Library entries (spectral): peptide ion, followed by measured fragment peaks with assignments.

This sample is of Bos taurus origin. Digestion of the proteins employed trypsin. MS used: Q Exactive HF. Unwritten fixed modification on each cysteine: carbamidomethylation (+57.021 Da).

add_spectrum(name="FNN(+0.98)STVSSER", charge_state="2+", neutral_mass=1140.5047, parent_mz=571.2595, ms2=[(84.081, 34), (86.097, 38), (102.055, 8, "immonium E"), (110.071, 13), (120.081, 100, "immonium F"), (129.102, 52), (136.075, 23), (147.113, 23), (175.119, 16, "y1"), (195.087, 4), (197.103, 5), (208.071, 7), (215.139, 6), (217.097, 17), (225.098, 23), (230.077, 5, "internal NN(+0.98)"), (234.123, 5, "a2"), (244.165, 4), (245.092, 10, "b2-NH3"), (262.118, 13, "b2"), (286.103, 2), (298.140, 1), (304.161, 2, "y2"), (313.126, 1), (315.165, 1), (371.237, 1), (377.145, 6, "b3"), (391.192, 7, "y3"), (419.155, 2), (429.140, 2), (441.174, 1), (449.241, 2), (469.724, 1), (478.225, 20, "y4"), (486.302, 1), (512.177, 2), (530.187, 1), (538.795, 1), (550.421, 1), (561.299, 4), (577.294, 14, "y5"), (678.340, 16, "y6"), (765.374, 14, "y7"), (862.384, 2, "y8-H2O"), (880.400, 23, "y8"), (917.474, 9), (977.418, 1, "y9-NH3"), (994.448, 7, "y9")])
Estimated confidence: 0.99

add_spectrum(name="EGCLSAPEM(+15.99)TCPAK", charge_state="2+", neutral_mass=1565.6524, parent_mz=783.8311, ms2=[(110.071, 3), (129.102, 31, "y1-H2O"), (133.043, 44, "immonium C(cam)"), (136.075, 5), (147.113, 15, "y1"), (169.060, 15, "b2-H2O"), (175.119, 11), (185.164, 4), (186.087, 15), (201.123, 10, "y2-NH3"), (218.059, 11, "internal GC"), (227.102, 6, "internal PE"), (238.082, 11), (246.127, 13), (256.092, 17), (270.108, 5), (301.096, 18), (315.201, 26, "y3"), (319.107, 5, "a3"), (327.130, 4), (329.091, 100, "b3-H2O"), (347.101, 69, "b3"), (351.165, 5), (369.176, 4), (396.151, 10), (416.122, 4), (432.189, 4, "internal CLSA"), (442.175, 3, "b4-H2O"), (475.208, 10, "y8^2"), (487.159, 3), (511.196, 11), (529.208, 14, "b5-H2O"), (554.239, 3, "y10^2"), (576.281, 10, "y5"), (621.948, 3), (630.777, 3), (635.217, 6, "internal PEM(+15.99)TC"), (659.319, 5, "y6-CH4SO"), (672.316, 3), (680.875, 3), (723.317, 4, "y6"), (852.361, 9, "y7"), (885.411, 70, "y8-CH4SO"), (931.397, 4, "y8-H2O"), (949.410, 95, "y8"), (956.449, 17, "y9-CH4SO"), (972.103, 3), (1020.450, 33, "y9"), (1043.482, 35, "y10-CH4SO"), (1107.479, 42, "y10"), (1156.569, 12, "y11-CH4SO"), (1220.566, 5, "y11"), (1292.478, 4)])
Estimated confidence: 0.99

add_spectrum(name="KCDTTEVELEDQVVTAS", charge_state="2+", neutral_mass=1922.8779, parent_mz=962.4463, ms2=[(136.075, 34), (145.097, 28, "internal TA-CO"), (173.092, 66, "internal TA"), (177.087, 22, "y2"), (183.113, 28, "internal VT-H2O"), (201.123, 36, "internal VT"), (204.086, 16), (215.139, 16, "internal EL-CO"), (243.134, 31, "internal EL"), (244.092, 61, "internal DQ"), (254.149, 19), (260.124, 38, "y3-H2O"), (276.065, 6, "internal CD"), (278.134, 34, "y3"), (282.181, 19, "internal VVT-H2O"), (300.191, 7, "internal VVT"), (343.161, 28, "internal DQV"), (355.124, 31, "internal EDQ-H2O"), (358.160, 19, "internal EVE"), (372.176, 5, "internal ELE"), (373.135, 22, "internal EDQ"), (377.202, 16, "y4"), (404.159, 16, "b3"), (442.229, 5, "internal DQVV"), (447.174, 5, "internal DTTE"), (468.207, 6), (482.207, 25, "b8^2"), (486.219, 21, "internal LEDQ"), (505.208, 17, "b4"), (538.749, 20, "b9^2"), (543.277, 5), (571.271, 6), (585.288, 9), (603.268, 7, "b10^2"), (606.254, 7, "b5"), (615.260, 20), (660.784, 34, "b11^2"), (669.297, 18), (681.269, 6), (714.330, 9), (717.288, 9, "b6-H2O"), (724.812, 25, "b12^2"), (725.314, 31, "b12^2 iso1"), (735.295, 59, "b6"), (756.835, 7), (774.348, 39, "b13^2"), (806.371, 10, "a7"), (813.399, 6), (816.361, 18, "b7-H2O"), (834.366, 100, "b7"), (945.392, 9, "b8-H2O"), (982.954, 6), (1076.489, 72, "b9"), (1125.482, 6), (1160.498, 5), (1161.513, 6), (1205.535, 51, "b10"), (1302.547, 6, "b11-H2O"), (1320.561, 35, "b11"), (1403.635, 7), (1448.624, 63, "b12"), (1530.679, 7), (1547.691, 58, "b13"), (1646.754, 33, "b14")])
Estimated confidence: 0.99

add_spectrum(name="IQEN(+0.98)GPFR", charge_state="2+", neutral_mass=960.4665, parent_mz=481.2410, ms2=[(70.066, 10, "immonium P"), (72.081, 17), (84.081, 8), (86.097, 100, "immonium L/I"), (120.081, 10, "immonium F"), (129.102, 14), (136.075, 9), (147.112, 7), (173.128, 4), (175.119, 6, "y1"), (187.144, 2), (199.180, 6), (212.102, 2), (225.123, 3, "b2-NH3"), (240.098, 1, "internal QE-H2O"), (241.081, 2), (242.149, 7, "b2"), (249.159, 2), (258.108, 2, "internal QE"), (415.692, 7, "y7-H2O^2"), (419.238, 1, "y3"), (476.261, 12, "y4"), (520.242, 1), (591.288, 4, "y5"), (720.328, 9, "y6"), (831.361, 2, "y7-NH3"), (848.386, 2, "y7")])
Estimated confidence: 0.99

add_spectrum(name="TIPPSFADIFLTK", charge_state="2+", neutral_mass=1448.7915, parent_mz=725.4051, ms2=[(101.071, 15), (116.071, 35), (120.081, 100, "immonium F"), (129.102, 34, "y1-H2O"), (136.075, 42), (147.112, 30, "y1"), (173.128, 13), (175.119, 14), (187.144, 40, "a2"), (201.123, 19, "internal DI-CO"), (215.138, 16, "b2"), (229.118, 6, "internal DI"), (233.164, 9, "internal IF-CO"), (248.160, 22, "y2"), (251.149, 7), (258.144, 7), (261.159, 8, "internal IF"), (277.155, 3), (294.181, 4, "b3-H2O"), (312.191, 3, "b3"), (315.165, 2), (332.197, 2), (355.199, 2), (358.159, 2), (359.027, 3), (361.243, 4, "y3"), (371.213, 2), (411.180, 3), (429.212, 2, "internal PPSF"), (454.267, 2), (475.317, 2), (489.243, 2), (500.251, 2, "internal PPSFA"), (508.312, 3, "y4"), (518.227, 3, "internal PSFAD"), (534.302, 2), (569.809, 23, "y10^2"), (609.830, 6), (615.275, 11, "internal PPSFAD"), (618.336, 91, "y11^2"), (621.394, 3, "y5"), (626.284, 3), (728.362, 3), (736.421, 3, "y6"), (741.420, 3), (768.398, 2), (779.380, 2), (796.414, 3), (801.472, 2), (807.458, 3, "y7"), (817.342, 3), (825.419, 4), (875.430, 8), (930.423, 3), (954.524, 7, "y8"), (988.510, 3), (993.534, 7), (1041.560, 11, "y9"), (1088.970, 2), (1106.619, 2), (1125.611, 2), (1134.517, 4), (1138.606, 10, "y10"), (1235.660, 7, "y11")])
Estimated confidence: 0.99